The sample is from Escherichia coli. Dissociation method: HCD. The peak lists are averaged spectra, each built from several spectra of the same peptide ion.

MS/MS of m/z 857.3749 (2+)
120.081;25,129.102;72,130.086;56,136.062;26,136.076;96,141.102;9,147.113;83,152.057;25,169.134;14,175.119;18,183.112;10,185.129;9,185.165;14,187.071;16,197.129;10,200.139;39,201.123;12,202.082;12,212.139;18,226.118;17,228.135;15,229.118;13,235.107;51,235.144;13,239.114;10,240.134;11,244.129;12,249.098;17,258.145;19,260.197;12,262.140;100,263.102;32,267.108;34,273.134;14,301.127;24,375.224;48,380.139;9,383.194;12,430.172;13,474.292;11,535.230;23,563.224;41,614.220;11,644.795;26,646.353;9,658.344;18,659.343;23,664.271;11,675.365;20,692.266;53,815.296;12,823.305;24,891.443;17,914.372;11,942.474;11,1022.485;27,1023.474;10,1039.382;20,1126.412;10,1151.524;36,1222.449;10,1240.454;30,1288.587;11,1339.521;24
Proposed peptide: DFYHEMTDSNVIDK
ID confidence: 0.99
Elemental formula: C74H108N18O27S | Calculated monoisotopic mass: 1712.7352 Da | Intensity explained: 74% | Bonds covered: 11 of 13 | From protein: ATP synthase subunit beta (atpD, P0ABB4) | Position in protein: 189-202 | Taxon: Escherichia coli | Residues the ladder does not order: D1-F2, T7-D8
Peaks accounted for:
147.11,y(1)
262.14,y(2)
375.22,y(3)
474.29,y(4)
675.37,y(6)
891.44,y(8)
1022.49,y(9)
1151.52,y(10)
1288.59,y(11)
644.80,y(11)++
263.10,b(2)
563.22,b(4)
692.27,b(5)
823.31,b(6)
1039.38,b(8)
1126.41,b(9)
1240.45,b(10)
1339.52,b(11)
129.10,y(1)-H2O
130.09,y(1)-NH3
244.13,y(2)-H2O
658.34,y(6)-NH3
1222.45,b(10)-H2O
235.11,a(2)
535.23,a(4)
664.27,a(5)
201.12,internal ID-CO
202.08,internal SN
229.12,internal ID
239.11,internal HE-CO
249.10,internal HE-H2O
267.11,internal HE
273.13,internal YH-CO
301.13,internal YH
430.17,internal YHE
120.08,imm F
136.08,imm Y
1023.47,y(9) 13C